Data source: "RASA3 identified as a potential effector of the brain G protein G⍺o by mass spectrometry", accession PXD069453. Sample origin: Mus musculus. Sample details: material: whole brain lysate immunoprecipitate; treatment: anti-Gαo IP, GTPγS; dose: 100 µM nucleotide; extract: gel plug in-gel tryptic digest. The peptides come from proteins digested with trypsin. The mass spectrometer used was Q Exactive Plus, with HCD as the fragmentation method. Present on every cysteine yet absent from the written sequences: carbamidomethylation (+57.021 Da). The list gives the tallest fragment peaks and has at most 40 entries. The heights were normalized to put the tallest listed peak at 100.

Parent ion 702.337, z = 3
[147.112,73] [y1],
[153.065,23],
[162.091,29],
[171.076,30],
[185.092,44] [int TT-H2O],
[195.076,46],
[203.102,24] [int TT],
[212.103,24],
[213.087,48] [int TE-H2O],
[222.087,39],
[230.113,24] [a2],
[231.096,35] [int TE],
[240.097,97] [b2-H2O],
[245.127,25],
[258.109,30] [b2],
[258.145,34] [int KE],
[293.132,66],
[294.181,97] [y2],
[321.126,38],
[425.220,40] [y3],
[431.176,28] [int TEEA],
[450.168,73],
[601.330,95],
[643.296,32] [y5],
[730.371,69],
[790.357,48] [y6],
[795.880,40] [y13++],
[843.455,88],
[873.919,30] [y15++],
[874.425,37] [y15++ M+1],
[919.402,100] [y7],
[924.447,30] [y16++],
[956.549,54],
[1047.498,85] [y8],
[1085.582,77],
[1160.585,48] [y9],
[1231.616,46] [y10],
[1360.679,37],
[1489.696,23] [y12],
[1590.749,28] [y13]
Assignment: [Acetyl]-NTTGVTEEALKEFSMMFK
Assignment confidence: 0.85
Calculated monoisotopic mass: 2103.9857 Da | Intensity explained: 58% | Backbone bonds with an ion: 13 of 17 | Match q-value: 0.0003 | Species: Mus musculus | Precursor neutral mass: 2103.989 Da